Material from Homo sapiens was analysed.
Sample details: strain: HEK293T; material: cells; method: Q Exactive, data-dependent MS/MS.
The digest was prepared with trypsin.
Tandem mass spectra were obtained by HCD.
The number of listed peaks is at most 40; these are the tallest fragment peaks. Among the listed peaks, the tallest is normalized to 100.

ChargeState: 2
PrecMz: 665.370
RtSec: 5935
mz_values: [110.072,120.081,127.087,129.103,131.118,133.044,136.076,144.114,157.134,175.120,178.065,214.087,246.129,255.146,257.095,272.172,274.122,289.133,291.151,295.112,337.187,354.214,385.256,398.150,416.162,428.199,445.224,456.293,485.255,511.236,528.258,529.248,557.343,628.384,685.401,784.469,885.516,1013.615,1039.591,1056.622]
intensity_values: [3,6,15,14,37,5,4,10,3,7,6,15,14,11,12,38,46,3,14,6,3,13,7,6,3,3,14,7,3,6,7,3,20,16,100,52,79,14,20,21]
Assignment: LC[+57.0215]K[+43.0058]TVGATALPR (confidence 80%); [+43.0058]-LC[+57.0215]KTVGATALPR (confidence 20%)
These differ only in where the modification sits.
From protein: T-complex protein 1 subunit theta (CCT8, P50990); Position in protein: 324-335; Species: Homo sapiens
Ion assignments (best match): 133.044: imm C(cam); 175.120: y1; 246.129: a2; 255.146: y2-NH3; 272.172: y2; 274.122: b2; 385.256: y3; 428.199: b3-NH3; 445.224: b3; 456.293: y4; 528.258: b4-H2O; 529.248: b4-NH3; 557.343: y5; 628.384: y6; 685.401: y7; 784.469: y8; 885.516: y9; 1039.591: y10-NH3; 1056.622: y10